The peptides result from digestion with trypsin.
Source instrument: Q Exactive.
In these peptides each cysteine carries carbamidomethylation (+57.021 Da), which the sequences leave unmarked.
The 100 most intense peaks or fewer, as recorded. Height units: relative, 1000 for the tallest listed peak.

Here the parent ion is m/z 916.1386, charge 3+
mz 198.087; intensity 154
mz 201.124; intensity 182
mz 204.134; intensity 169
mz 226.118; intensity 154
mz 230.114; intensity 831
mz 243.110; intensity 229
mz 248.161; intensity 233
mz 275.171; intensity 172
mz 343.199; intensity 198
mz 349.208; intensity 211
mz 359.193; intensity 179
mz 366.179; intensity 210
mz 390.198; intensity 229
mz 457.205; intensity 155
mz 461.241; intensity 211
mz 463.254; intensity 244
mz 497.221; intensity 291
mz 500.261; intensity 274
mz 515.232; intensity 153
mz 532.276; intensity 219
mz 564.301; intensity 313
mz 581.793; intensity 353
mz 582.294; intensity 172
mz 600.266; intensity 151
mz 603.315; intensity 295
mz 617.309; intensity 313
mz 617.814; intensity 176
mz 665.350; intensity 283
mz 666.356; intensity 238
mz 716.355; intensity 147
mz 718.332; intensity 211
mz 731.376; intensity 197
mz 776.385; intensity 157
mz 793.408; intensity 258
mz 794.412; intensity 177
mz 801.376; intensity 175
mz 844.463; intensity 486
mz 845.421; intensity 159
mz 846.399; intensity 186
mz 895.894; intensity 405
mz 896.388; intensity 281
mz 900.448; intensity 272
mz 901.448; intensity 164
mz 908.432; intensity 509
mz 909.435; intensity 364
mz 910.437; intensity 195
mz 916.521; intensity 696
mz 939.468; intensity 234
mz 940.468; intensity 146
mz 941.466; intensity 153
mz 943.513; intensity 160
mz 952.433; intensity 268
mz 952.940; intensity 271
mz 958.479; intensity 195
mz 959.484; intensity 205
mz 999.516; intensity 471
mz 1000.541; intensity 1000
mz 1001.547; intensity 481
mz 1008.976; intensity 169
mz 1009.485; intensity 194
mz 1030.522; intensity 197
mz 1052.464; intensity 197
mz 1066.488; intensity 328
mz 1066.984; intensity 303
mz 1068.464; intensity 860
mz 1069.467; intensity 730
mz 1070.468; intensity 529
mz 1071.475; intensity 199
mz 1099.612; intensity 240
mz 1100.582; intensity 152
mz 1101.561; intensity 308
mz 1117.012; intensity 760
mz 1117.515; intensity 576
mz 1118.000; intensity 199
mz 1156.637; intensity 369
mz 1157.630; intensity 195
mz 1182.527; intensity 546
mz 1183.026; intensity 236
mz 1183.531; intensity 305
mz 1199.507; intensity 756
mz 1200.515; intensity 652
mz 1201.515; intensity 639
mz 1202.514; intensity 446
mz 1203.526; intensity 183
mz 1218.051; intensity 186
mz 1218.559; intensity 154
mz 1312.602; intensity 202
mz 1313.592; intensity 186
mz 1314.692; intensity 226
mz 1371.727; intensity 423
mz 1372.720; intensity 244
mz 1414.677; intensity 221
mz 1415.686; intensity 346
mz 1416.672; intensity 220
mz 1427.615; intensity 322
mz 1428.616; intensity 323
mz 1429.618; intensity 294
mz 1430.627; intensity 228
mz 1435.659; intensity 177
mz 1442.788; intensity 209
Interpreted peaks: y2 +GK (204.134), y3 +A (275.171), y4 +D (390.198), y5 +A (461.241), y6 +A (532.276), y7 +A (603.315), y8 +Q (731.376), y9 +L (844.463), y10 +V (943.513), y11 +G (1000.541), y12 +V (1099.612), y13 +G (1156.637), y15 +GT (1314.692), y16 +G (1371.727), y17 +A (1442.788), b2 +TQ (230.114), b3 +I (343.199), b8 (801.376), b9 +V (900.448), b10 +V (999.516), y10-H2O++ (463.254), b15-H2O (1414.677), b15-NH3 (1415.686), b9 13C (901.448), y11 13C (1001.547), y13 13C (1157.630), y16 13C (1372.720)
Sequence: TQISQGADVVYAAAGGTGVGVLQAAADAGK 0.99
Chemical formula: C117H192N34O42
Mass error: +0.2 ppm
Explained intensity: 28%
Bond coverage: 20 of 29
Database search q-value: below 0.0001
Order not shown by the fragments: T1-Q2, S4-D8, Y11-A13, G16-T17, G29-K30